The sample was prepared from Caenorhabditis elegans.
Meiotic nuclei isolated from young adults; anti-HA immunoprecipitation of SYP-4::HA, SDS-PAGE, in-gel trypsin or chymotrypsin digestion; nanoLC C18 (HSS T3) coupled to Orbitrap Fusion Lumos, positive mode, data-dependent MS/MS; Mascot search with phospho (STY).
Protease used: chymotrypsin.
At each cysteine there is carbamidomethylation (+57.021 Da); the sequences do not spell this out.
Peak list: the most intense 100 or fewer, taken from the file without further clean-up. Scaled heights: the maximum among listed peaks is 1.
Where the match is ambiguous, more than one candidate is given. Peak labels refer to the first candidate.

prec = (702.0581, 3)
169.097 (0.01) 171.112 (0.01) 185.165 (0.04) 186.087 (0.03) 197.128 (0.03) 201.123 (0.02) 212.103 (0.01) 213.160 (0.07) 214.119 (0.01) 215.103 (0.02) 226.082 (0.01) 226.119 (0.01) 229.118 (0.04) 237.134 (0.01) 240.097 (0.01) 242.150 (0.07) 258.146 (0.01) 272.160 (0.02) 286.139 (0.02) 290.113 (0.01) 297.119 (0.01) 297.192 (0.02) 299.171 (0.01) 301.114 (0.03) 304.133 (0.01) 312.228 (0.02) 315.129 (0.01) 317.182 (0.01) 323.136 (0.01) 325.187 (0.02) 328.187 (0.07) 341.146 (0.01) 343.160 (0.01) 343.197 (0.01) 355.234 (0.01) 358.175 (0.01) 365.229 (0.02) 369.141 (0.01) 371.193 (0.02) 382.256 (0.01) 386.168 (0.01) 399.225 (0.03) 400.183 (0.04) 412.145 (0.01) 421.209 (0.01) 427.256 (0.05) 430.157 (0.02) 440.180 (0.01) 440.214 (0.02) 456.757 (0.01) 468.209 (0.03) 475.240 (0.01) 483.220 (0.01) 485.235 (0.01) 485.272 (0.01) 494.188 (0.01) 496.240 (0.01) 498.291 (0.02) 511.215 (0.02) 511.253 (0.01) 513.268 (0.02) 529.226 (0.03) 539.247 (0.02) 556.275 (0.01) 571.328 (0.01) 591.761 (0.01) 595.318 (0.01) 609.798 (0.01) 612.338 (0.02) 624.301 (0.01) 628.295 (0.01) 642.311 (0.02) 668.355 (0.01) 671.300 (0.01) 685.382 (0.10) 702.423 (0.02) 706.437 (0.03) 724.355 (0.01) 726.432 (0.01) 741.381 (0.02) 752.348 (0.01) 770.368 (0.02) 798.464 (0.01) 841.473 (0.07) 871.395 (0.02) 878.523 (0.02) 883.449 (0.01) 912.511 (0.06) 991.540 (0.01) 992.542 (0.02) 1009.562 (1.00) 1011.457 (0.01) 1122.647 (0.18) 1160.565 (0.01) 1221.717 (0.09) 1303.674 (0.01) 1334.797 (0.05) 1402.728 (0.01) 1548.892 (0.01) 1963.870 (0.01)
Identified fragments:
304.13 → y3 +PGM
685.38 → y6 +PRK
343.20 → y6^2
841.47 → y8 +GV
912.51 → y9 +A
456.76 → y9^2
1009.56 → y10 +P
1122.65 → y11 +I
1221.72 → y12 +V
1334.80 → y13 +I
1548.89 → y15 +DV
242.15 → b3 +AAV
371.19 → b4 +E
485.24 → b5 +N
556.28 → b6 +A
671.30 → b7 +D
770.37 → b8 +V
883.45 → b9 +I
668.36 → y6-17
992.54 → y10-17
468.21 → b5-17
539.25 → b6-17
169.10 → int(PA)
171.11 → int(AV)
185.17 → int(VI-28)
186.09 → int(NA)
197.13 → int(VP)
201.12 → int(VE-28)
213.16 → int(VI)
215.10 → int(DV)
226.12 → int(PAG)
229.12 → int(VE)
286.14 → int(ADV)
297.12 → int(ENA-18)
301.11 → int(NAD)
312.23 → int(VIV)
315.13 → int(ENA)
325.19 → int(PAGV)
328.19 → int(DVI)
343.16 → int(VEN)
382.26 → int(PRK)
399.23 → int(ADVI)
400.18 → int(NADV)
427.26 → int(DVIV)
430.16 → int(ENAD)
Top candidate: AAVENADVIVIPAGVPRKPGM
P(correct): 0.99
PTMs: none; Formula: C93H158N26O27S; Precursor error: +0.7 ppm; Explained intensity: 79%; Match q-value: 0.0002; Protein's organism: Caenorhabditis elegans; Termini: one end was not made by the enzyme; Order not fixed by the main ion series: A1-V3, G14-V15, P16-K18, P19-M21